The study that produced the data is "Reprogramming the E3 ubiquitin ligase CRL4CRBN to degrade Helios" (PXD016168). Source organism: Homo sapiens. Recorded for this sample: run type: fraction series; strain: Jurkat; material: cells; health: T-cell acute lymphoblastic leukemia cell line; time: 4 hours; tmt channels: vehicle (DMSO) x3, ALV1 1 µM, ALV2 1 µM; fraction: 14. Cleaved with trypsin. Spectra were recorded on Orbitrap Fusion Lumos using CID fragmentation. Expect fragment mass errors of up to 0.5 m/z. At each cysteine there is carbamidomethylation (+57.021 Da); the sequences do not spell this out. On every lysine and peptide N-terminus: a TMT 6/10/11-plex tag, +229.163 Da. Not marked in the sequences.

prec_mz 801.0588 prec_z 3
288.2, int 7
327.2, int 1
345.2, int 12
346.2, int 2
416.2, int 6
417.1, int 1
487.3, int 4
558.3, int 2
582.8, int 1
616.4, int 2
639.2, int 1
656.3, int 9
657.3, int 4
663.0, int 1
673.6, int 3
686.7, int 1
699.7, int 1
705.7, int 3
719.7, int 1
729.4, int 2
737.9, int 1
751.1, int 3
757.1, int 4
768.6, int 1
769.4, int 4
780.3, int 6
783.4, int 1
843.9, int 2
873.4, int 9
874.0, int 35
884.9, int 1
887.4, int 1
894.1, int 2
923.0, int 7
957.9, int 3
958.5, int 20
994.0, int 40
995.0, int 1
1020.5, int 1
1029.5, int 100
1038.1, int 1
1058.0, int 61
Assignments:
mz,ion
288.2,y_3+
345.2,y_4+
416.2,y_5+
417.1,y_5+ isotope
673.6,b_10++
1058.0,b_19++
Shortlist:
  QEEPPPGPQRPDQSAAAAGPGD	0.99
PTMs: only the fixed ones | Molecular formula: C98[13C]4H158N29[15N]O37 | Theoretical neutral mass: 2400.1509 Da | Precursor error: +1.5 ppm | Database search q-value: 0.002 | From protein: Telomerase RNA component interacting RNase (TRIR, Q9BQ61) | Position in protein: 81-102 | Neutral mass: 2400.155 Da | Peptide ends: one end was not made by the enzyme